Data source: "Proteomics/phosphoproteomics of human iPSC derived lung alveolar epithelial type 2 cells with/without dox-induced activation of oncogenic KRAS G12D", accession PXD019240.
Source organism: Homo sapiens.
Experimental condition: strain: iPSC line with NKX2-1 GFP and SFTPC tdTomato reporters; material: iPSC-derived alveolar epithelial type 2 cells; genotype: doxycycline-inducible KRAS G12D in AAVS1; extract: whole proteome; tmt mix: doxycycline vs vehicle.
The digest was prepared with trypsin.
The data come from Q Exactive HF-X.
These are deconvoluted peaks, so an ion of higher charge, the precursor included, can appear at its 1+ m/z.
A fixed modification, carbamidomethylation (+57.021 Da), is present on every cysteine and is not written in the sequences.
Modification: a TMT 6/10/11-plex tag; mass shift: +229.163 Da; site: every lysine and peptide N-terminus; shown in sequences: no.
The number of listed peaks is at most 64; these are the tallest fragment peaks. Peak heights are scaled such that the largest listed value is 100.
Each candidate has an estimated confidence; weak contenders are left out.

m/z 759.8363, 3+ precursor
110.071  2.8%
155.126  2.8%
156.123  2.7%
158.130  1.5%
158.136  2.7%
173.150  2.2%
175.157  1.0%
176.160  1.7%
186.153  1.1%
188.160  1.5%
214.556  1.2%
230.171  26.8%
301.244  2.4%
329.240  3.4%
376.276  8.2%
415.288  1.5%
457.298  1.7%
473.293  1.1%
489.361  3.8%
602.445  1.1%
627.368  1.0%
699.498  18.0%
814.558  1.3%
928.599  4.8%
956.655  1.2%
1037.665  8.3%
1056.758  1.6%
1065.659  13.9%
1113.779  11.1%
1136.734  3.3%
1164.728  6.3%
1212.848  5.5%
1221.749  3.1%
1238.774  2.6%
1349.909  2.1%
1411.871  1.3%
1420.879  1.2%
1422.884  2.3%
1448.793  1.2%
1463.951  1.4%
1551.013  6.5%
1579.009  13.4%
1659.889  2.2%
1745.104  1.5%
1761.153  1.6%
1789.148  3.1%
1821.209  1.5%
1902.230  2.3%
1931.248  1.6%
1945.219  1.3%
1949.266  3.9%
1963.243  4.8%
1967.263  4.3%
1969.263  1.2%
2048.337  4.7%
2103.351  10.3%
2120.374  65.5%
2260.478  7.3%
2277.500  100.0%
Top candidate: VQKNHVGKPLLK
Est. probability: 0.99
Competing matches: none
Mods: only the fixed ones
Chemical formula: C94[13C]16H189N23[15N]4O23
Calculated mass: 2276.4868 Da
Mass error: +0.1 ppm
Matched intensity: 66%
Bond coverage: 11 of 11
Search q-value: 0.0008
Neutral mass: 2276.487 Da
Stretches of unproven order: none
Fragment matches: 376.276 -> y1 | 489.361 -> y2 | 602.445 -> y3 | 699.498 -> y4 | 1056.758 -> y5 | 1113.779 -> y6 | 1212.848 -> y7 | 1349.909 -> y8 | 1463.951 -> y9 | 1821.209 -> y10 | 1949.266 -> y11 | 329.240 -> b1 | 457.298 -> b2 | 814.558 -> b3 | 928.599 -> b4 | 1065.659 -> b5 | 1164.728 -> b6 | 1221.749 -> b7 | 1579.009 -> b8 | 1789.148 -> b10 | 1902.230 -> b11 | 301.244 -> a1 | 1037.665 -> a5 | 1136.734 -> a6 | 1551.013 -> a8 | 1761.153 -> a10 | 2277.500 -> precursor | 110.071 -> imm. H | 230.171 -> intact tag